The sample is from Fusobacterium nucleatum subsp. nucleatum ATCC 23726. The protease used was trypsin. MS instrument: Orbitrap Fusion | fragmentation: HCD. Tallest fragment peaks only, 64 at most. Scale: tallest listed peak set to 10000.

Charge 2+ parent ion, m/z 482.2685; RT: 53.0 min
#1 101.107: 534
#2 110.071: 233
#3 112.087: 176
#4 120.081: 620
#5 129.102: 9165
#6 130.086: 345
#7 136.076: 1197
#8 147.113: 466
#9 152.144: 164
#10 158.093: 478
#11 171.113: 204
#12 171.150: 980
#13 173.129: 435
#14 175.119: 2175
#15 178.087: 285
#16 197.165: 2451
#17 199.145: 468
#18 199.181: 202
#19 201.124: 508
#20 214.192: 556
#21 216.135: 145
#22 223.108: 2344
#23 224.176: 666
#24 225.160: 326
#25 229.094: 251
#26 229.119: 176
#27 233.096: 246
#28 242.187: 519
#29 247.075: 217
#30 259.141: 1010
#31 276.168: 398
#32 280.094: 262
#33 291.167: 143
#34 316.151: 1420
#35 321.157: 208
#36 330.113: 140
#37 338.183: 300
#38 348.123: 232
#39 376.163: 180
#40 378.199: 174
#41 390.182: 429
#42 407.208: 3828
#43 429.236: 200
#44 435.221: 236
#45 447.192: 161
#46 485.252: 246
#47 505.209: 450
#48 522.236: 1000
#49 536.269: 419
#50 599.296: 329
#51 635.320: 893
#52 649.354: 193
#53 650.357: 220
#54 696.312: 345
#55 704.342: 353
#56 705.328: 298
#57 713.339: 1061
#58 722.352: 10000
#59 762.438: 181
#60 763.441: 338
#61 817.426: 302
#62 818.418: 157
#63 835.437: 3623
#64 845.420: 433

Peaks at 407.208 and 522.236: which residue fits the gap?
The gap is 115.028, which matches aspartate (D), residue mass 115.027.

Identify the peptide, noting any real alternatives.
KISLDMTR - 0.99

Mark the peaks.
y6 at 722.352; y3 at 407.208; y7 at 835.437; y1 at 175.119; internal-SLD at 316.151; y2-NH3 at 259.141; y4 at 522.236; y5 at 635.320; b2-H2O at 224.176; a2 at 214.192; a1 at 101.107; b2 at 242.187; internal-IS at 201.124; y1-NH3 at 158.093; y4-NH3 at 505.209; internal-IS-CO at 173.129; y3-NH3 at 390.182; y2 at 276.168; y6-H2O at 704.342; b2-NH3 at 225.160; y7-H2O at 817.426; y6-NH3 at 705.328; internal-MT at 233.096; internal-DMT at 348.123; internal-DM at 247.075; internal-ISLD at 429.236; internal-LD at 229.119; imm. R-NH3 at 112.087; internal-SLDM at 447.192; y7-NH3 at 818.418; internal-DMT-H2O at 330.113

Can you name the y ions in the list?
y1, y2, y3, y4, y5, y6 and y7.

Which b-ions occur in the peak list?
b2.

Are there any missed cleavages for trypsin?
Uncut after K1; total 1.

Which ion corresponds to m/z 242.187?
Ion b2 is the peak at m/z 242.187: the first 2 residues (KI), charge 1+.